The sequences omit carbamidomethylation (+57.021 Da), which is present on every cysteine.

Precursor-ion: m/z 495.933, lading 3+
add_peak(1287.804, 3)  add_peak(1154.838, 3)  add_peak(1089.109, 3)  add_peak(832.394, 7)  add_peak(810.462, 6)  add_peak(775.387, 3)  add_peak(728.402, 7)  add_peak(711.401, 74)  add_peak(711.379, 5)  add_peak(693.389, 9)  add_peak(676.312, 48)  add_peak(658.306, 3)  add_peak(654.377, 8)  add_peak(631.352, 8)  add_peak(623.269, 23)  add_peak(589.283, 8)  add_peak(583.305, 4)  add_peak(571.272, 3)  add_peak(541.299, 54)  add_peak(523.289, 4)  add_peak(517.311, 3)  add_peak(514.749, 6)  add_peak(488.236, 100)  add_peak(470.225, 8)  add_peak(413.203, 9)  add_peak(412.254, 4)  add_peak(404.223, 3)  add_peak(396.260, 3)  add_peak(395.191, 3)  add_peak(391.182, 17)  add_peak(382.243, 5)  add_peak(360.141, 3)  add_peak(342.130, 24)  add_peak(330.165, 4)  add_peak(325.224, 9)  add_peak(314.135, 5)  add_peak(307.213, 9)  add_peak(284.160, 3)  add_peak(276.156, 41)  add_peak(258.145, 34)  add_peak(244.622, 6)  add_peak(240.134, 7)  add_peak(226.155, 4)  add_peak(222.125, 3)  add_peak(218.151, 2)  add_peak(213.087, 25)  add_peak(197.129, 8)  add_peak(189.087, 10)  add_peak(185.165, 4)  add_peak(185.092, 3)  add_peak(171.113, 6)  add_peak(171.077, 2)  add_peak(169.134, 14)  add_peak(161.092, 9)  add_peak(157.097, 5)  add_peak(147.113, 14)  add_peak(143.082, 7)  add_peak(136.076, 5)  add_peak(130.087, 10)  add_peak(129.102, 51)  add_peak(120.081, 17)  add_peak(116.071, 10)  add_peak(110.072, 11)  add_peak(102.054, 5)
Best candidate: KPVSELGVSTPDEK
Probability: 99%
PTMs: none
Chemical formula: C64H108N16O24
Share of listed intensity explained: 83%
Backbone bonds with an ion: 12 of 13
Peak assignments: 102.054 is imm(E), 129.102 is y1-H2O, 130.087 is y1-NH3, 147.113 is y1, 157.097 is GV internal, 161.092 is ST-CO internal, 169.134 is PV-CO internal, 171.077 is ST-H2O internal, 171.113 is LG internal, 185.092 is PD-CO internal, 189.087 is ST internal, 197.129 is PV internal, 213.087 is PD internal, 226.155 is b2, 244.622 is y4 2+, 258.145 is y2-H2O, 276.156 is y2, 284.160 is PVS internal, 307.213 is b3-H2O, 314.135 is TPD internal, 325.224 is b3, 330.165 is SEL internal, 342.130 is PDE internal, 391.182 is y3, 412.254 is b4, 413.203 is PVSE internal, 470.225 is y4-H2O, 488.236 is y4, 523.289 is b5-H2O, 541.299 is b5, 571.272 is y5-H2O, 583.305 is PVSELG internal, 589.283 is y5, 654.377 is b6, 658.306 is y6-H2O, 676.312 is y6, 693.389 is b7-H2O, 711.401 is b7, 775.387 is y7, 810.462 is b8, 832.394 is y8

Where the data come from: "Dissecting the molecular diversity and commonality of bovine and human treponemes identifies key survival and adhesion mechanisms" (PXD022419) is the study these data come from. The sample: organism: Treponema pedis; material: cell pellet. Protease used: trypsin. Note that the instrument was Q Exactive.